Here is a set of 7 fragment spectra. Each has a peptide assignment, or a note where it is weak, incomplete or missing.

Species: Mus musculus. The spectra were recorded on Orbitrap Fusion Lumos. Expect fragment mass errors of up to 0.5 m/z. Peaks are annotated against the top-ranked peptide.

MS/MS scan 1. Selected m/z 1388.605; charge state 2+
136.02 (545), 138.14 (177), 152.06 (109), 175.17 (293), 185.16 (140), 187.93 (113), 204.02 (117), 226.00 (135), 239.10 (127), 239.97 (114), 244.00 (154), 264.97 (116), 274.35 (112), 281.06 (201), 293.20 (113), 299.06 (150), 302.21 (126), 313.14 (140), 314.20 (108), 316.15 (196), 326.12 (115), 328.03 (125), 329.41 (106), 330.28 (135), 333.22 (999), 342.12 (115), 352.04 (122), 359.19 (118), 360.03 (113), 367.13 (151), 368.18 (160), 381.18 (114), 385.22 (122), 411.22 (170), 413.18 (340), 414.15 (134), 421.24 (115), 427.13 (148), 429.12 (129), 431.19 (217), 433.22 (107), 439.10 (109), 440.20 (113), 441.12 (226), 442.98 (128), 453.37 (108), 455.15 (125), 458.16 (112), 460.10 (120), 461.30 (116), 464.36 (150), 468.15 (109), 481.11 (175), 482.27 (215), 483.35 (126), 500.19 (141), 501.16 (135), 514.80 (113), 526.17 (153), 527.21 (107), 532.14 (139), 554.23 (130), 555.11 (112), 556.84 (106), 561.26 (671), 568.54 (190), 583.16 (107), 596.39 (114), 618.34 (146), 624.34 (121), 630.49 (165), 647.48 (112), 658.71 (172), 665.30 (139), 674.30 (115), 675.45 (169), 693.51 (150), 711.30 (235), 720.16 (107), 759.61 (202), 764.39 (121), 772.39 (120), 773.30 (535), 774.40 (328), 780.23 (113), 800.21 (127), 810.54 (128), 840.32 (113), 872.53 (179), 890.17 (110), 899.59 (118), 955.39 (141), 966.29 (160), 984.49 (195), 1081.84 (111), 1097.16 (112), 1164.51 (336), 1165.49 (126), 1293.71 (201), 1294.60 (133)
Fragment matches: no ion series assigned
Interpretation: not identified
Precursor neutral mass: 2775.195 Da

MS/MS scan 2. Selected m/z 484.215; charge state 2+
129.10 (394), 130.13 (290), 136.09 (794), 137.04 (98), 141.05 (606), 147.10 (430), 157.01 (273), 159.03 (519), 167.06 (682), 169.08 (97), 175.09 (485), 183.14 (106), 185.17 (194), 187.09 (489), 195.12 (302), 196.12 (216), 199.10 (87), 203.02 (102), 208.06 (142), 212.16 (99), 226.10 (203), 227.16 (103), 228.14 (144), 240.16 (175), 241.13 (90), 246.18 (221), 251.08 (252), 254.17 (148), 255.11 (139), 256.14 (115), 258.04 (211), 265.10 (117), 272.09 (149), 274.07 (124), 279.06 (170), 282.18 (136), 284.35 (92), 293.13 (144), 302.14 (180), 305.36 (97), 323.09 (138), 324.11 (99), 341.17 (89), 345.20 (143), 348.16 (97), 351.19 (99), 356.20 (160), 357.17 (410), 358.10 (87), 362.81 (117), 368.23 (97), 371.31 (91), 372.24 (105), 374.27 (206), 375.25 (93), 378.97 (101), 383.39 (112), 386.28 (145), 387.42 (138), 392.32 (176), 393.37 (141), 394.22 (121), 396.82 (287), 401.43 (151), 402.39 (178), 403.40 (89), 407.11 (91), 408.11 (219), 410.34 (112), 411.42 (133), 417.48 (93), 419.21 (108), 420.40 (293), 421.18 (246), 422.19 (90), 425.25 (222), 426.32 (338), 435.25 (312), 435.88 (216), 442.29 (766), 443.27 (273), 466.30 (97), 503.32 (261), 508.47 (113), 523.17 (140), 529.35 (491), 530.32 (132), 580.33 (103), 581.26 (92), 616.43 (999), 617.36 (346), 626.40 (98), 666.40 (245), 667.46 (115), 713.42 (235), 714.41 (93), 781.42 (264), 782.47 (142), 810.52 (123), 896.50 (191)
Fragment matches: y1 +R 175.09; y2 +V 274.07; y3 +A 345.20; y4 +P 442.29; y5 +S 529.35; y6 +S 616.43; y7 +P 713.42; y7++ 357.17; b3-H3PO4 254.17; b4-H3PO4 341.17; p-H3PO4++ 435.25; y4 isotope 443.27; y5 isotope 530.32; y6 isotope 617.36; y7 isotope 714.41
Interpretation: SS[+79.9663]PSSPAVR (0.75); else S[+79.9663]SPSSPAVR (0.20)
These differ only in where the modification sits.
From protein: Trafficking protein particle complex subunit 14 (Trappc14, Q3UTZ3)
Precursor neutral mass: 966.415 Da

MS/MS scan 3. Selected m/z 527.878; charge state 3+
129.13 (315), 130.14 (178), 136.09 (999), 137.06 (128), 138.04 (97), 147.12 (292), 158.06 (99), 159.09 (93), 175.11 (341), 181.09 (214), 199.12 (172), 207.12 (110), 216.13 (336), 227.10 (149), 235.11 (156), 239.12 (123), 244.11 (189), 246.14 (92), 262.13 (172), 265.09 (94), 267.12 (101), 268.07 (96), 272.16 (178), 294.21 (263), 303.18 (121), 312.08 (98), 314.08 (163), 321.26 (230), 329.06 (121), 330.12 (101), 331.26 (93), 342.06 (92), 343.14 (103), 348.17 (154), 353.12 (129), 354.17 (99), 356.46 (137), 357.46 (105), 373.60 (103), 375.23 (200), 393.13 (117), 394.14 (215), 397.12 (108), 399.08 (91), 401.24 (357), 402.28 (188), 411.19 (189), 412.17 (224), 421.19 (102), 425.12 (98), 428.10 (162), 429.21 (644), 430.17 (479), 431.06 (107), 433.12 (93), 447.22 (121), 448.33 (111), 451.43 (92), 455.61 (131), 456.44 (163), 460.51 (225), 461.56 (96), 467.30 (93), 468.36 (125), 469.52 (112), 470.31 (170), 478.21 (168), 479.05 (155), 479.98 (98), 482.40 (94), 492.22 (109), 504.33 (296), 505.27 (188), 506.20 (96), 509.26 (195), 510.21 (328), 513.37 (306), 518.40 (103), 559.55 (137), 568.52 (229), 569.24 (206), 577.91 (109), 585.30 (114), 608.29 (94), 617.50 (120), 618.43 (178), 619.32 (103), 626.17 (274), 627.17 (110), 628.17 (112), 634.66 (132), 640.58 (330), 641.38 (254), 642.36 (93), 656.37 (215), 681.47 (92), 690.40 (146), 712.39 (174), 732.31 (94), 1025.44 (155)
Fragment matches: y1 +R 175.11; y2 +S 262.13; y3 +L 375.23; y4 +E 504.33; y5 +H 641.38; y6 +A 712.39; b2 +SQ 216.13; y9-H3PO4++ 513.37; b2-NH3 199.12; a3 303.18; y5 isotope 642.36
Interpretation: SQDQDS[+79.9663]EAHELSR (0.99)
From protein: Zinc finger CCCH domain-containing protein 18 (Zc3h18, Q0P678)
Precursor neutral mass: 1580.612 Da
Order taken from the database: S1-Q2, D3-E7

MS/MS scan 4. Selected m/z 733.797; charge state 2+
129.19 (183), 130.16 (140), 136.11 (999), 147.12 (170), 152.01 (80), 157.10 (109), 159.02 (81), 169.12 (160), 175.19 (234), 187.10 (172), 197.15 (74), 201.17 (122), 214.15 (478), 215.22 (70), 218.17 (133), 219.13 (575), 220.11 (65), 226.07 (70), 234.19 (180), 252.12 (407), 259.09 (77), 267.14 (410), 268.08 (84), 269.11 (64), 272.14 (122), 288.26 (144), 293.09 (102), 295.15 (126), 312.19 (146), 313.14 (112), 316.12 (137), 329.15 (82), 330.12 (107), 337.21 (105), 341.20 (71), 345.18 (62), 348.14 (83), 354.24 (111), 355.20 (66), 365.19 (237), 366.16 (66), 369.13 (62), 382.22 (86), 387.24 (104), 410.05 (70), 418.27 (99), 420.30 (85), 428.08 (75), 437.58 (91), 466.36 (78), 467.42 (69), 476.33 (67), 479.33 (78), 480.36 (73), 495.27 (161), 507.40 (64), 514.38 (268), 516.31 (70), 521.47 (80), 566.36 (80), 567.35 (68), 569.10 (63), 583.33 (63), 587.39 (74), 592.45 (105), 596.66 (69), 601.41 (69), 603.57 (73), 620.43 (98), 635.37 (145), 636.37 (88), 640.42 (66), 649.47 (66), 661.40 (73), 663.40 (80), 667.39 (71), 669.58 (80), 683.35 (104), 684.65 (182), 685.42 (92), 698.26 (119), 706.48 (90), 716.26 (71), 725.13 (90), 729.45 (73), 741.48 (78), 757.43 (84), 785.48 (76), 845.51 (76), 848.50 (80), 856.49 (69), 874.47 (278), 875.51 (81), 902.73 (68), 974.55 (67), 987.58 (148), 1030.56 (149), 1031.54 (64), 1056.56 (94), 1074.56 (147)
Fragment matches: y1 +R 175.19; y2 +L 288.26; y4 +PE 514.38; b2 +YM 295.15; b3 +S 382.22; y1-H2O 157.10; y5-H3PO4 583.33; y5-H2O 663.40; y7-H3PO4 785.48; y9-H3PO4 987.58; y10-H3PO4 1074.56; b5-H2O 566.36; b6-H2O 667.39; a2 267.14; a3 354.24; p-H2O++ 725.13
Interpretation: YMSSDTTS[+79.9663]PELR (0.80); else YMSSDTT[+79.9663]SPELR (0.10)
These differ only in where the modification sits.
From protein: Paired amphipathic helix protein Sin3a (Sin3a, Q60520)
Precursor neutral mass: 1465.579 Da

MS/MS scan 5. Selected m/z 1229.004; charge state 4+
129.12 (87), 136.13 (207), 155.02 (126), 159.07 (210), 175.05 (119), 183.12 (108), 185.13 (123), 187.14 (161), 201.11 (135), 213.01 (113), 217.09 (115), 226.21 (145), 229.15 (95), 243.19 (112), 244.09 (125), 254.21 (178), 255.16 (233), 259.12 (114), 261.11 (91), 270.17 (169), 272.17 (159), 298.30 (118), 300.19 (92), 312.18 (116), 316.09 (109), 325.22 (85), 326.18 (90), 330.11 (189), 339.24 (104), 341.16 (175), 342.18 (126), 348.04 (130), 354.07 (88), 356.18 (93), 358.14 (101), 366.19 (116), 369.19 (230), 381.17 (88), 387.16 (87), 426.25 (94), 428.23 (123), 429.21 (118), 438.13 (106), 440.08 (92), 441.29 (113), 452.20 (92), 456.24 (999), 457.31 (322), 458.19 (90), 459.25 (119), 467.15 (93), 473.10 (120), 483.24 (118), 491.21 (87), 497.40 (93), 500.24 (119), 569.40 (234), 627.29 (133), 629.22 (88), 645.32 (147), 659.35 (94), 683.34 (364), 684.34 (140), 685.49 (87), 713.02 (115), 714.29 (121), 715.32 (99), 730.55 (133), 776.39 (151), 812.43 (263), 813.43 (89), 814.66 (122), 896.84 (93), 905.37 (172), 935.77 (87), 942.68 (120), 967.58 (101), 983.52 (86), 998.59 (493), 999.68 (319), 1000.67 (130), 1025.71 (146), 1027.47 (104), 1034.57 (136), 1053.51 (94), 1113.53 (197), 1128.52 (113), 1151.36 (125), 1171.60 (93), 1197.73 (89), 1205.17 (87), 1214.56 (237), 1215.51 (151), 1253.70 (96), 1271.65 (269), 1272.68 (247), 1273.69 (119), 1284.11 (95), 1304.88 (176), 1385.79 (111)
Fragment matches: no ion series assigned
Interpretation: no reliable match
Precursor neutral mass: 4911.987 Da

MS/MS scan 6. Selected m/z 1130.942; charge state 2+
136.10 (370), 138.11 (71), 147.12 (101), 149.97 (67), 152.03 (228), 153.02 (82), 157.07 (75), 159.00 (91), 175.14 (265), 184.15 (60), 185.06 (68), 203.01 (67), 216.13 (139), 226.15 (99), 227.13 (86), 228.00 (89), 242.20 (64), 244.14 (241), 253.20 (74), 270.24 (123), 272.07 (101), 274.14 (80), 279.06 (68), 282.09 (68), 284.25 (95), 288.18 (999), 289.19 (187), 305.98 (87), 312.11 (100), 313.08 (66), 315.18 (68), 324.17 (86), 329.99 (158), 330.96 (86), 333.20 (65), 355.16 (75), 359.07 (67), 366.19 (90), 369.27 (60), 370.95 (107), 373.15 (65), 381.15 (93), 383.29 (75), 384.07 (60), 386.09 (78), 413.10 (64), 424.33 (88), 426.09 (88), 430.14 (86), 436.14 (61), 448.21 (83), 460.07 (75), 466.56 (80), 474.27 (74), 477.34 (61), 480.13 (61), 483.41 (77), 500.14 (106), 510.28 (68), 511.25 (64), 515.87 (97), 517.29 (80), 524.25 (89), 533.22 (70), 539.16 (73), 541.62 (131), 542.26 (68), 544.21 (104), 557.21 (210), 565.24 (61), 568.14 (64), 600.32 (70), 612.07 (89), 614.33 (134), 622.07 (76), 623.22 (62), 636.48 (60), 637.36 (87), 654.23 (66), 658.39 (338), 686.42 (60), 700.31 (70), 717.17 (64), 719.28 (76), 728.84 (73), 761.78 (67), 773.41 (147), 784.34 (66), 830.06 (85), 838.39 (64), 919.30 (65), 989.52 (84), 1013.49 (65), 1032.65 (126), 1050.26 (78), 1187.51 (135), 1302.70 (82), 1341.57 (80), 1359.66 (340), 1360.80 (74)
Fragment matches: y1 +R 175.14; y2 +I 288.18; y5 +GPD 557.21; y6 +T 658.39; y7 +D 773.41; y9 +SE 989.52; b2 +NE 244.14; b5 +SSD 533.22; y1-H2O 157.07; y2-H2O 270.24; y11-H3PO4 1187.51; y12-H3PO4 1302.70; y13-H3PO4 1359.66; b2-H2O 226.15; a2 216.13; y13-H3PO4 isotope 1360.80
Interpretation: NESSDSALGDS[+79.9663]ESEDTGPDIR (0.60); else NESSDS[+79.9663]ALGDSESEDTGPDIR (0.20); else NESSDSALGDSES[+79.9663]EDTGPDIR (0.15)
These differ only in where the modification sits.
From protein: Folliculin-interacting protein 1 (Fnip1, Q68FD7)
Precursor neutral mass: 2259.869 Da

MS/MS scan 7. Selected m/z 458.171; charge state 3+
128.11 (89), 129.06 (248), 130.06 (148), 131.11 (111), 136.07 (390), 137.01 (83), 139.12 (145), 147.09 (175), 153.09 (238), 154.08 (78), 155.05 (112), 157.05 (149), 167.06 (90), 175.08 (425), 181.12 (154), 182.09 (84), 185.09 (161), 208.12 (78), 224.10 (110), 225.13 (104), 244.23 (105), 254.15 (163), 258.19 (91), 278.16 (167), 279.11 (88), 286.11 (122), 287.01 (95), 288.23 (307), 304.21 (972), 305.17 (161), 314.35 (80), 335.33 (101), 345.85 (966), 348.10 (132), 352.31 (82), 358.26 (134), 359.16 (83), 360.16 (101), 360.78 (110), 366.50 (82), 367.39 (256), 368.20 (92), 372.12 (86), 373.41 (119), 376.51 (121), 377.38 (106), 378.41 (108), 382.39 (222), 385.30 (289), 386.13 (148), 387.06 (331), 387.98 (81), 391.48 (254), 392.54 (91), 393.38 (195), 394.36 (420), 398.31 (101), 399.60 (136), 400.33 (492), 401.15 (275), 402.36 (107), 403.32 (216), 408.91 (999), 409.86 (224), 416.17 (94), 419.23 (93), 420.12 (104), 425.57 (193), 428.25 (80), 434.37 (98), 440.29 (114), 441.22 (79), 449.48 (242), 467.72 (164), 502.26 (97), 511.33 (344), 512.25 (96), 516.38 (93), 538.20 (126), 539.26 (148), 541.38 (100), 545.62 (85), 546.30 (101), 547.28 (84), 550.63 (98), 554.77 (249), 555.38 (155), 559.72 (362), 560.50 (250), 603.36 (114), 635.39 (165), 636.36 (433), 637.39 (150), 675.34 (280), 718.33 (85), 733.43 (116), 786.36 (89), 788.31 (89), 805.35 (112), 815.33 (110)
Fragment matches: y1 +R 175.08; y2 +E 304.21; y3 +D 419.23; y4++ +R 288.23; y5++ +D 345.85; y6 +D 805.35; y6++ 403.32; y7++ +E 467.72; y8++ +S 511.33; y9++ +S 554.77; y10++ +P 603.36; b7++ 399.60; b2-H3PO4 167.06; b3-H3PO4 254.15
Interpretation: S[+79.9663]PSSEDDRDER (0.95)
From protein: Katanin p80 WD40 repeat-containing subunit B1 (Katnb1, Q8BG40)
Precursor neutral mass: 1371.491 Da
Order taken from the database: none